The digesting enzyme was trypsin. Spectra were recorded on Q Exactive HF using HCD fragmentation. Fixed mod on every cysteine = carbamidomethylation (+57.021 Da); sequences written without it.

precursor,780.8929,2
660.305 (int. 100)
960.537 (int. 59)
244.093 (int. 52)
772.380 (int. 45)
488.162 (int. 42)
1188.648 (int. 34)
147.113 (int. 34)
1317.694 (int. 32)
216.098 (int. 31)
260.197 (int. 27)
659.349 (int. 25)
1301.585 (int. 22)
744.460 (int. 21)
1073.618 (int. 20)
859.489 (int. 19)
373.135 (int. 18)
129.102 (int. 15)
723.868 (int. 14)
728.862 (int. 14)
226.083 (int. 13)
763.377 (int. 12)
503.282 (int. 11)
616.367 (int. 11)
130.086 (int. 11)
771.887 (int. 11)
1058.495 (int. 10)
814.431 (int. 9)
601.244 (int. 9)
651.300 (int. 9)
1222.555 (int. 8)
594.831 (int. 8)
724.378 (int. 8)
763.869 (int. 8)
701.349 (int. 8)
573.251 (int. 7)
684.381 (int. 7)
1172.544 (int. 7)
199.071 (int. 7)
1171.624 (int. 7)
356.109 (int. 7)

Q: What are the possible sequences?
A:
1. NEEDITDKLNEIK - 0.99

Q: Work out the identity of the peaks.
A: 960.537 -> y8, 244.093 -> b2, 772.380 -> parent-NH3²⁺, 488.162 -> b4, 1188.648 -> y10, 147.113 -> y1, 1317.694 -> y11, 216.098 -> a2, 260.197 -> y2, 659.349 -> y11²⁺, 1301.585 -> b11, 744.460 -> y6, 1073.618 -> y9, 859.489 -> y7, 373.135 -> b3, 129.102 -> y1-H2O, 723.868 -> y12²⁺, 226.083 -> b2-H2O, 503.282 -> y4, 616.367 -> y5, 130.086 -> y1-NH3, 771.887 -> parent-H2O²⁺, 1058.495 -> b9, 601.244 -> b5, 651.300 -> b11²⁺, 594.831 -> y10²⁺, 573.251 -> a5, 1172.544 -> b10, 1171.624 -> y10-NH3, 356.109 -> b3-NH3

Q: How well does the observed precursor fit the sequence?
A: Taking 780.8912 as the calculated m/z, the error equals +2.2 ppm.

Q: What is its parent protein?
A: Ig-like domain-containing protein (A0A8D3AFN8), residues 275 to 287; number of other genes with the same peptide: 1.

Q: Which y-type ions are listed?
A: y1, y2, y4, y5, y6, y7, y8, y9, y10, y11 and y12.